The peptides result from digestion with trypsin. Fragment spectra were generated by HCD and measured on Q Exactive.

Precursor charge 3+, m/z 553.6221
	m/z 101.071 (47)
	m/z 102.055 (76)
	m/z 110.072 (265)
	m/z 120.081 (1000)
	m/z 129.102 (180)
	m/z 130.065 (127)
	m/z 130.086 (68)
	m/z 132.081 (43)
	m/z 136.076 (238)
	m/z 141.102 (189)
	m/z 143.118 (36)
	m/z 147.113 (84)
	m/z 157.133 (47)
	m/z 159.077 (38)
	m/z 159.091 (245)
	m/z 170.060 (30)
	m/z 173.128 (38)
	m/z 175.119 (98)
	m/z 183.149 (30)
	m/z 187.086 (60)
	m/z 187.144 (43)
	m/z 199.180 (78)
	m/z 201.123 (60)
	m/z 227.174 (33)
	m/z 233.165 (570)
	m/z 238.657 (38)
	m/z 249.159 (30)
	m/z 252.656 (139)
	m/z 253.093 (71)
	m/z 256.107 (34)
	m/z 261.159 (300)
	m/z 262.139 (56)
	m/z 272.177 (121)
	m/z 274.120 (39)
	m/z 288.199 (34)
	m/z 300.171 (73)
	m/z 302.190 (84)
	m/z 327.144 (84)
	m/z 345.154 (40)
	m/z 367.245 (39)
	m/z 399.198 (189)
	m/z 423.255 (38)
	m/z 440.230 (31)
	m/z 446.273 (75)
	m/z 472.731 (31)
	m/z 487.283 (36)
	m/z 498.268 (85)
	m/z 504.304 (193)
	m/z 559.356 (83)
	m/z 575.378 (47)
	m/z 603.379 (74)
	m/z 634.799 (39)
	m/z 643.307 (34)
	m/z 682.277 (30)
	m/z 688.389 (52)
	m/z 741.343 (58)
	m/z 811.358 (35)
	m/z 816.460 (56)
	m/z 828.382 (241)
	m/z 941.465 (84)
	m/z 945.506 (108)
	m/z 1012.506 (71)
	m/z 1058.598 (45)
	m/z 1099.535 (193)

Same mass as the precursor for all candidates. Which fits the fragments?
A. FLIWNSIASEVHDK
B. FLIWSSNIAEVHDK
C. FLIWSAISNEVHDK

It's C: FLIWSAISNEVHDK. Totals of matched b and y ions: 8 for A, 8 for B and 10 for C.

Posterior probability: 0.99
Fragment matches:
* 147.113 = y(1) +K
* 262.139 = y(2) +D
* 399.198 = y(3) +H
* 498.268 = y(4) +V
* 828.382 = y(7) +SNE
* 941.465 = y(8) +I
* 1012.506 = y(9) +A
* 1099.535 = y(10) +S
* 643.307 = y(11)^2 +W
* 261.159 = b(2) +FL
* 129.102 = y(1)-H2O
* 130.086 = y(1)-NH3
* 811.358 = y(7)-NH3
* 634.799 = y(11)-NH3^2
* 233.165 = a(2)
* 159.077 = internal-SA
* 173.128 = internal-IS-CO
* 199.180 = internal-LI-CO
* 201.123 = internal-IS
* 227.174 = internal-LI
* 253.093 = internal-HD
* 256.107 = internal-WS-H2O
* 272.177 = internal-IW-CO
* 274.120 = internal-WS
* 300.171 = internal-IW
* 327.144 = internal-WSA-H2O
* 345.154 = internal-WSA
* 102.055 = E immonium
* 110.072 = H immonium
* 120.081 = F immonium
* 159.091 = W immonium